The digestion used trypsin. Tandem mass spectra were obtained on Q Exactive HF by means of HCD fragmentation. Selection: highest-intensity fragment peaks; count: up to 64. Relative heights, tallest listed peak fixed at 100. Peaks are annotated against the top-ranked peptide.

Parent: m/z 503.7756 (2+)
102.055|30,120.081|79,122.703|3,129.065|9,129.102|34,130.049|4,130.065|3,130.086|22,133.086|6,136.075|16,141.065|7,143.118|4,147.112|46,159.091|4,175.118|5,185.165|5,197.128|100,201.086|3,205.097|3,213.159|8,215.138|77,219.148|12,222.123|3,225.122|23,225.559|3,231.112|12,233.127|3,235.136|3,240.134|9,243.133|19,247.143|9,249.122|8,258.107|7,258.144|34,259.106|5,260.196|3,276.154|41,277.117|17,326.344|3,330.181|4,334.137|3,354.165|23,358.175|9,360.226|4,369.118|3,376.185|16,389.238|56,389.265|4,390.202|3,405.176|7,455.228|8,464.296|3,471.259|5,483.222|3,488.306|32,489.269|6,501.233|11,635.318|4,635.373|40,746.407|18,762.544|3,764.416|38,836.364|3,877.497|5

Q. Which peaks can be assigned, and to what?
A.
y_1 +K	147.112
y_2 +E	276.154
y_3 +L	389.238
y_4 +V	488.306
y_5 +F	635.373
y_6 +E	764.416
y_7 +L	877.497
b_2 +EL	243.133
y_1-18	129.102
y_1-17	130.086
y_2-18	258.144
y_6-18	746.407
b_2-18	225.122
b_3-18	354.165
b_4-18	501.233
a_1	102.055
a_2	215.138
internal-VL-28	185.165
internal-VL	213.159
internal-FV-28	219.148
internal-FV	247.143
internal-EF-28	249.122
internal-EF-18	259.106
internal-EF	277.117
internal-EFV-18	358.175
internal-FVL	360.226
internal-EFV	376.185
internal-LEF	390.202
internal-LEFV	489.269
F immonium	120.081

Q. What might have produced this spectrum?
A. ELEFVLEK
Probability: 0.99

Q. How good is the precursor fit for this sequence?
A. The calculated m/z equals 503.7764; accordingly, the error equals -1.6 ppm.

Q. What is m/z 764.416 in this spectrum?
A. m/z 764.416 is due to y_6, that is, the last 6 residues (EFVLEK), charge 1+.